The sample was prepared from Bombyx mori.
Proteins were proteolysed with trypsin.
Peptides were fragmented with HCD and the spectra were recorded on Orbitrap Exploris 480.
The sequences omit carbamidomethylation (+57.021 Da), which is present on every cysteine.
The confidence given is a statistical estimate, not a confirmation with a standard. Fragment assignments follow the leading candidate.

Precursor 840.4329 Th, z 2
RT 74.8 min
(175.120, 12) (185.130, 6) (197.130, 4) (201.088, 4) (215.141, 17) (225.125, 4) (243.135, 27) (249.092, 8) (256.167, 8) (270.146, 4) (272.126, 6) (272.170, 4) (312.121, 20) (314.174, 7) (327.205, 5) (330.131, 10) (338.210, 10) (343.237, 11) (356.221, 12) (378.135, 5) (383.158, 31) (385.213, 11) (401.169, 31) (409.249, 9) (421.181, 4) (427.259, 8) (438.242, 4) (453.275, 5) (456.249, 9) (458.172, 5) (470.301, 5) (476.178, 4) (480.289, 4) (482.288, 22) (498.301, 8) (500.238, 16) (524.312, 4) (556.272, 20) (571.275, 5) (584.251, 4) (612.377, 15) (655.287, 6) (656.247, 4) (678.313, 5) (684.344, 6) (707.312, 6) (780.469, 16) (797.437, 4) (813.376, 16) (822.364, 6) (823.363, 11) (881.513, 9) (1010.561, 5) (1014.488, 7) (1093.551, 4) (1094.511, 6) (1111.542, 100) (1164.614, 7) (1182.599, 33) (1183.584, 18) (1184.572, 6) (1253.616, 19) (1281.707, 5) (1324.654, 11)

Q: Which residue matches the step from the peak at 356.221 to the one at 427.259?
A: The gap equals 71.038 and corresponds to alanine (A), which has a residue mass of 71.037.

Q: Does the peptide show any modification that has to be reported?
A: No, nothing to report.

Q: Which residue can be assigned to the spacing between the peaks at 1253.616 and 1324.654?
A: The interval measures 71.038 and matches alanine (A), residue mass 71.037.

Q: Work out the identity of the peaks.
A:
y1 +R	175.120
y4 +HVA	482.288
y6 +SD	684.344
y7 +L	797.437
y9 +GC	1014.488
y10 +P	1111.542
y10^2	556.272
y12 +AA	1253.616
y13 +A	1324.654
b2 +EL	243.135
b3 +L	356.221
b4 +A	427.259
b5 +A	498.301
y10-NH3	1094.511
b2-H2O	225.125
b3-H2O	338.210
b4-H2O	409.249
b5-H2O	480.289
a2	215.141
a5	470.301
int(LA)	185.130
int(LAA)	256.167
int(LAAA)	327.205

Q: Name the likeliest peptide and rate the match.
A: ELLAAAPGCLSDHVAR
Certainty: firm, 99%
Alternative assignments: n/a